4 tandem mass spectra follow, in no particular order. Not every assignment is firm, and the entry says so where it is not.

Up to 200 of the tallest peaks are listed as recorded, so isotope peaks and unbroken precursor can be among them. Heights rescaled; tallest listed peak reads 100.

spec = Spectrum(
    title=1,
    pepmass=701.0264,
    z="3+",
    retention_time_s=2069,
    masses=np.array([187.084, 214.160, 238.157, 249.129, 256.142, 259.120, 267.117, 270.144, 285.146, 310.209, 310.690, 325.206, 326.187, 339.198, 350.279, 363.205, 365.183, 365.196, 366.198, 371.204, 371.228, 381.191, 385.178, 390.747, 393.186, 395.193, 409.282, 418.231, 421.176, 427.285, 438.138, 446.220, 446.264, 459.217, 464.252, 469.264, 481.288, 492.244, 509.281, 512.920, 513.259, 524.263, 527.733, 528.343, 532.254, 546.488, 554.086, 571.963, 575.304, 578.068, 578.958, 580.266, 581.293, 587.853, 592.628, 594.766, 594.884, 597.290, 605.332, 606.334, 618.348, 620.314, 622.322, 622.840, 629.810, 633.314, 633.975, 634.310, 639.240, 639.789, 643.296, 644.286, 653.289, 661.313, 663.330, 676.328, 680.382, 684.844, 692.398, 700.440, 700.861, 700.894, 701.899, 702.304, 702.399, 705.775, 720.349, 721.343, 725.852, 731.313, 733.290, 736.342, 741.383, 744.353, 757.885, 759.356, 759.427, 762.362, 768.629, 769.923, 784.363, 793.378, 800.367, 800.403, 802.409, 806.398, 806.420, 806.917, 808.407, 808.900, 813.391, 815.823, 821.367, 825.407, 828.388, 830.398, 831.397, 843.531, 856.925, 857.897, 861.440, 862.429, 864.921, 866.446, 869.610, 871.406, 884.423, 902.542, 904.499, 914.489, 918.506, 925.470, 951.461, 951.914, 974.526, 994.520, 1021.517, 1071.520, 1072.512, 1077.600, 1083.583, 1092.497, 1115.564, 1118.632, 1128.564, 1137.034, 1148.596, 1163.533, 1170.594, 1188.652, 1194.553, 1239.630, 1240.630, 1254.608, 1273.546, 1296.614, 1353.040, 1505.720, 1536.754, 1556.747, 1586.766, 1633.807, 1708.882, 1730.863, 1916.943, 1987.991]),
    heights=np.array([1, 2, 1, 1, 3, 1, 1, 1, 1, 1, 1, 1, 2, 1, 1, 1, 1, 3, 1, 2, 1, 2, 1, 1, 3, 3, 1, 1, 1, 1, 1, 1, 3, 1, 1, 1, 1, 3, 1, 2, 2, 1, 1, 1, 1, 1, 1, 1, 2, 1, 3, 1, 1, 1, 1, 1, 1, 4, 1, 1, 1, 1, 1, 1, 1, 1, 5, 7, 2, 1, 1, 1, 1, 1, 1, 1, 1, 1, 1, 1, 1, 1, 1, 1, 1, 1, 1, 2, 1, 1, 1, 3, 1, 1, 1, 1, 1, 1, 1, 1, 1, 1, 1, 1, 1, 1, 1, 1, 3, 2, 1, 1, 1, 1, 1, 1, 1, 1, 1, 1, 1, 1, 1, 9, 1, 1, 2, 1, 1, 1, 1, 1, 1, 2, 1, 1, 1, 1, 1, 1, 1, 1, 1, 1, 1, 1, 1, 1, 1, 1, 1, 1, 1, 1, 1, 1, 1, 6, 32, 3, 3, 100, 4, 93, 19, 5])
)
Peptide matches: unassigned

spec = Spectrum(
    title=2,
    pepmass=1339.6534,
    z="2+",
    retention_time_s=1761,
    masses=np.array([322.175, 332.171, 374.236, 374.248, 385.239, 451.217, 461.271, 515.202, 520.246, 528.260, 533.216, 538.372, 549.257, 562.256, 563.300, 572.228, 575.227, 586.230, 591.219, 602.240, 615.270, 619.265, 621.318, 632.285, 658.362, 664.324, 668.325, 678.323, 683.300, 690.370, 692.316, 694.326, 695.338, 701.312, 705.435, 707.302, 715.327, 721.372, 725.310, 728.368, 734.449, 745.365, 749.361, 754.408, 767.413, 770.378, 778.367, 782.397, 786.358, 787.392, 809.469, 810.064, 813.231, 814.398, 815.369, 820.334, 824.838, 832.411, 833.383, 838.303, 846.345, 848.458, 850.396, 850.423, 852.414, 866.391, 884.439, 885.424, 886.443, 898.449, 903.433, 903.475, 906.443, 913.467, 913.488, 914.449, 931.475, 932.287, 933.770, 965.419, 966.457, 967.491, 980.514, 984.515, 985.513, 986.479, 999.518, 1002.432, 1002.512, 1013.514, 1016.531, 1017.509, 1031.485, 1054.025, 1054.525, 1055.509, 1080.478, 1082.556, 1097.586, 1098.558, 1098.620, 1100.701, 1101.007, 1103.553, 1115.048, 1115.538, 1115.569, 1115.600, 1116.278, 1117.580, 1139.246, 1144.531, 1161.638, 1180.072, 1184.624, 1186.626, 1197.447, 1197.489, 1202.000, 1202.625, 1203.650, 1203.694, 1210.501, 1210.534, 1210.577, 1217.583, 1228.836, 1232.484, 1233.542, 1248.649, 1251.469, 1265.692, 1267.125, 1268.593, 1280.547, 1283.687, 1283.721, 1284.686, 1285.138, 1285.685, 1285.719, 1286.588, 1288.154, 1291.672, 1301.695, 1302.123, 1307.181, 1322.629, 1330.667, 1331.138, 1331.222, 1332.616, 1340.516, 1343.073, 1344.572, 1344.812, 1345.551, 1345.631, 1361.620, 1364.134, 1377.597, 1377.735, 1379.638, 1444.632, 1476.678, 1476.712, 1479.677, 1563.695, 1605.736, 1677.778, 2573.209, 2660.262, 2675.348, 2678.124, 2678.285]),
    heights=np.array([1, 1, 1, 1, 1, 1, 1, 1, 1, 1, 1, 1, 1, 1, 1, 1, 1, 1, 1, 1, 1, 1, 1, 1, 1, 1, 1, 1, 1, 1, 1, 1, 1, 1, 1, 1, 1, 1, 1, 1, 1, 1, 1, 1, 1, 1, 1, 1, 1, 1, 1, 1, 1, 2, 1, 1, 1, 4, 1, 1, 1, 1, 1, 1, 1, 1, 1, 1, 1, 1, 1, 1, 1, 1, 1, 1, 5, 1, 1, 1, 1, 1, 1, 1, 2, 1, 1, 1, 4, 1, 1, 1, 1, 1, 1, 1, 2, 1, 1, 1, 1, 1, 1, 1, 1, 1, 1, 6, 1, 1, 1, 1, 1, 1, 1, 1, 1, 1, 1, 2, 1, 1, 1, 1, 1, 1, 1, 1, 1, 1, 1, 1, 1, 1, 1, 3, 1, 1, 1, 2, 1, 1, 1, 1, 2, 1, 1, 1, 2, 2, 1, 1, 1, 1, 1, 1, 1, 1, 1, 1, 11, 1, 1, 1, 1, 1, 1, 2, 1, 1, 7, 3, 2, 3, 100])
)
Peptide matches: {"VSTTENSLVALSVPAEDDTC[Propionamide]NSQVK": "35%"}
Peak assignments:
ion	m/z
y3	374.236
y4	461.271
b6-NH3	615.270
b6	632.285
b7-H2O	701.312
y6	749.361
b8-H2O	814.398
b8-NH3	815.369
b8	832.411
y7-NH3	833.383
a9	903.475
b9-H2O	913.467
b9-NH3	914.449
b9	931.475
b10-H2O	984.515
b10	1002.512
y9	1080.478
b11-H2O	1097.586
b11-NH3	1098.558
b11	1115.600
b12-H2O	1184.624
b12	1202.625
y11	1280.547
b13-H2O	1283.687
b13-H2O isotope	1284.686
b13-H2O 2nd isotope	1285.685
b13	1301.695
precursor-NH3++	1331.138
y12	1377.597
y13	1476.678
y14	1563.695
precursor	2678.285

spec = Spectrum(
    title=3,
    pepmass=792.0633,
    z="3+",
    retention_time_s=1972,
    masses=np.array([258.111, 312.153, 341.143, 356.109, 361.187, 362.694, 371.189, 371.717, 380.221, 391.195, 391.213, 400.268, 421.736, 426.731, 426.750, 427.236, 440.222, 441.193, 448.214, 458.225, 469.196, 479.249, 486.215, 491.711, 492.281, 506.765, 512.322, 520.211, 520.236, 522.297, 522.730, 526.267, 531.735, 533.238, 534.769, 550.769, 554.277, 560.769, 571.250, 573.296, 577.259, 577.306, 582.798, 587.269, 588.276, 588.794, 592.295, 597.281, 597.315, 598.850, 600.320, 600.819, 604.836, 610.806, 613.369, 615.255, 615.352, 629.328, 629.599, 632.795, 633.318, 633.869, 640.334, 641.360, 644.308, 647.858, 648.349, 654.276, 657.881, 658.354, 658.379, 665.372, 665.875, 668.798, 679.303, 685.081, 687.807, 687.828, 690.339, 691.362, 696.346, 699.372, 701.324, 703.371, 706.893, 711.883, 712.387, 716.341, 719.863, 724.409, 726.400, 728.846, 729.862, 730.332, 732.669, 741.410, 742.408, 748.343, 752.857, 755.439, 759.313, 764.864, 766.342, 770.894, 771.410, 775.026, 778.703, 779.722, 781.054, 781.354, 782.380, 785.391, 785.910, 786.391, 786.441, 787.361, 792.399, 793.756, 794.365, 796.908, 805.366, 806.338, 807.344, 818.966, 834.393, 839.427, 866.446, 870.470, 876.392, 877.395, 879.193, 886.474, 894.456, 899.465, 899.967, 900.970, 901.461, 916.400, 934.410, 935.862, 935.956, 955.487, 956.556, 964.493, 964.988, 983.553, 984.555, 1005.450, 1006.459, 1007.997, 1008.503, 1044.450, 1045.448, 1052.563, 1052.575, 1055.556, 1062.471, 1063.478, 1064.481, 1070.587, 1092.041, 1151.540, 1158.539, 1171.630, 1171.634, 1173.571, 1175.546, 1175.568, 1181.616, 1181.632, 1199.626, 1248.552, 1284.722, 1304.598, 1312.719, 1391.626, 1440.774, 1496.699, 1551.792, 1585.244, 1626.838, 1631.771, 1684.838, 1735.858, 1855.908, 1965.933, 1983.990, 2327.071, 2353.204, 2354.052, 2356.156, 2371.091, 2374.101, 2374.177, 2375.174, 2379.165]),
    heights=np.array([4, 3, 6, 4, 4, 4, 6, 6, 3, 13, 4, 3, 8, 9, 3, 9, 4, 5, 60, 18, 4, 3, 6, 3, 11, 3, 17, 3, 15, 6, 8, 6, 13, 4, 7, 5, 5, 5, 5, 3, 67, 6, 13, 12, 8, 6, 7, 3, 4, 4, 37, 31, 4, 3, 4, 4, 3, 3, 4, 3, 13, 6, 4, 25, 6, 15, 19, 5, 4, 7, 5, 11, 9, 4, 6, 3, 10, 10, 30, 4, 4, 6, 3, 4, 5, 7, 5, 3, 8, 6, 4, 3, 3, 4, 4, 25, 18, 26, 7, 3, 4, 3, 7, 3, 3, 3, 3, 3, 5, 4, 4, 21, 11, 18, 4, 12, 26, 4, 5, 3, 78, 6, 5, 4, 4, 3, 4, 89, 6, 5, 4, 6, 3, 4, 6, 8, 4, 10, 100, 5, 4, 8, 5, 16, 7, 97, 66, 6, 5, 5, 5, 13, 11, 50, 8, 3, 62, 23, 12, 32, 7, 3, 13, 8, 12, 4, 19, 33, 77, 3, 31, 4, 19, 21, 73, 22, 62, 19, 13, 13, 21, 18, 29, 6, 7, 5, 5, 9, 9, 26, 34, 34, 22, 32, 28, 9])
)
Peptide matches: {"IRELETQISELQEDLESE[Carbamidomethyl]R": "40%", "IRELETQISELQEDLE[Carbamidomethyl]SER": "30%"}
Positional isomers that this scan does not fully resolve.
Peak assignments under the best match:
ion	m/z
int QE	258.111
y2	361.187
b7-H2O++	426.731
b7-H2O++ isotope	427.236
y3	448.214
int QISE	458.225
b8++	492.281
b4	512.322
y8-H2O++	522.730
y8++	531.735
y4	577.259
b10++	600.320
b10++ isotope	600.819
a5	613.369
b5	641.360
b11-H2O++	647.858
b11-NH3++	648.349
y11-NH3++	687.807
y5	690.339
b12-H2O++	711.883
b12-H2O++ isotope	712.387
b6-H2O	724.409
y12++	752.857
y6-H2O	787.361
y6	805.366
b7	870.470
b15++	899.465
b15++ isotope	899.967
y7-H2O	916.400
y7	934.410
b16-NH3++	955.487
b8	983.553
b8 isotope	984.555
y8-H2O	1044.450
y8-H2O isotope	1045.448
b9-H2O	1052.575
y8	1062.471
y8 isotope	1063.478
y8 2nd isotope	1064.481
b9	1070.587
b18-NH3++	1092.041
y9-NH3	1158.539
a10	1171.634
y9	1175.546
b10-H2O	1181.616
b10	1199.626
a11	1284.722
y10	1304.598
b11	1312.719
y11	1391.626
b12	1440.774
b13-H2O	1551.792
b14	1684.838
precursor	2374.177
precursor isotope	2375.174

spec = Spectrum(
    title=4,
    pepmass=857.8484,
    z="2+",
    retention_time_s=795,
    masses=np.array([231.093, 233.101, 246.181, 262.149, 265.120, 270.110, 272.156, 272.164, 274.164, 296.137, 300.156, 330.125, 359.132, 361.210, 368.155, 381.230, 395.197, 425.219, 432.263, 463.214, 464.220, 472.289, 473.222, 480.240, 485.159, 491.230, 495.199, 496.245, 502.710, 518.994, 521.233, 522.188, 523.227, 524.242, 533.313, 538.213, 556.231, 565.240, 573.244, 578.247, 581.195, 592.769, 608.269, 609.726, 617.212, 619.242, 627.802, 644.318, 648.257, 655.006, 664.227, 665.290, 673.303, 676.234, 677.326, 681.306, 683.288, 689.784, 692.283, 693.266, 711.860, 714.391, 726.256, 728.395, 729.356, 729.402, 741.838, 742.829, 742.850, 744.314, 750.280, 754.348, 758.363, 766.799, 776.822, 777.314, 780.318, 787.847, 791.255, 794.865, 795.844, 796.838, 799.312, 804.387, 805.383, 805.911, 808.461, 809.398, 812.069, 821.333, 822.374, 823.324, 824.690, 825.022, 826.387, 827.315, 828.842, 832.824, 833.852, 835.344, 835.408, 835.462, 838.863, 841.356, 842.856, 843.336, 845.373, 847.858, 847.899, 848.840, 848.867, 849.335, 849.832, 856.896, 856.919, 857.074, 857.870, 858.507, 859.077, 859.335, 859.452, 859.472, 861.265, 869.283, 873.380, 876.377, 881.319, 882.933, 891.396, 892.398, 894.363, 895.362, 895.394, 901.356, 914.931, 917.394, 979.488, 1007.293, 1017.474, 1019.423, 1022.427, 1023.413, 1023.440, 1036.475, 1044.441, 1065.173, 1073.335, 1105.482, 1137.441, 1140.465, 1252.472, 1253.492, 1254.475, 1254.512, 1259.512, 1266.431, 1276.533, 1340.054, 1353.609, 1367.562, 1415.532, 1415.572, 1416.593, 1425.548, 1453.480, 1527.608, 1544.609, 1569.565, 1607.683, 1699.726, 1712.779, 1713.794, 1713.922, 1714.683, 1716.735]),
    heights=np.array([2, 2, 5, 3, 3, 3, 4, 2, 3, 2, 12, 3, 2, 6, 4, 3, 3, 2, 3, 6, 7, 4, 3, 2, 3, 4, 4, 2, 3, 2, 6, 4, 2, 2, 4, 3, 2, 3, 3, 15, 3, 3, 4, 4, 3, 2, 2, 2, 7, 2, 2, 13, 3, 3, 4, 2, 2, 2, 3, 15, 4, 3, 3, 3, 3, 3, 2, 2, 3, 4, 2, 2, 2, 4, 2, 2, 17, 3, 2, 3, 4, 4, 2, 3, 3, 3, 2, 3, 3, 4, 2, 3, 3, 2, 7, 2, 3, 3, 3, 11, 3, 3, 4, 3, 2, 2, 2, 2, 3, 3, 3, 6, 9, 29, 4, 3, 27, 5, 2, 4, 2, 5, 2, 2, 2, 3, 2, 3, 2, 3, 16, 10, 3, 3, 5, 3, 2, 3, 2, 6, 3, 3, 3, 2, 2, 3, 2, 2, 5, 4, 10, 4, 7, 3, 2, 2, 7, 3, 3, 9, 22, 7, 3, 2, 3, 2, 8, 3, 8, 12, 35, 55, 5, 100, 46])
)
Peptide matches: {"[Carbamidomethyl]-IEYDDQNDGSC[Carbamidomethyl]DVK": "85%"}
Elemental formula: C68H103N19O31S; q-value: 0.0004
Peak assignments:
ion	m/z
y2	246.181
a2	272.156
b2	300.156
y3	361.210
b3	463.214
y9-H2O++	502.710
y4	521.233
b4	578.247
y5	608.269
y6-NH3	648.257
y6	665.290
b5	693.266
y7	780.318
b6	821.333
precursor-H2O++	848.840
precursor-NH3++	849.335
precursor-NH3++ isotope	849.832
y8	894.363
y8 isotope	895.362
y9	1022.427
y10	1137.441
y11	1252.472
y12	1415.532
y13	1544.609
precursor	1714.683

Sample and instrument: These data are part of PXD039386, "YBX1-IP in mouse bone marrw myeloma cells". The biological source of the sample is Mus musculus. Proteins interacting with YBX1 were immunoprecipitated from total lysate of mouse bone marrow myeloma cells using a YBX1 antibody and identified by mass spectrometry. Cell lysis, YBX1 immunoprecipitation, SDS-PAGE, in-gel reduction (DTT), alkylation (iodoacetamide) and trypsin digestion, peptide extraction with acetonitrile/formic acid; LC-MS/MS on Q Exactive HF. Sample conditions: material: bone marrow myeloma cells; treatment: immunoprecipitation with anti-YBX1 antibody; extract: YBX1 immunoprecipitate, in-gel trypsin digest. Proteins were digested with trypsin. MS2 spectra: CID, acquired on Q Exactive HF.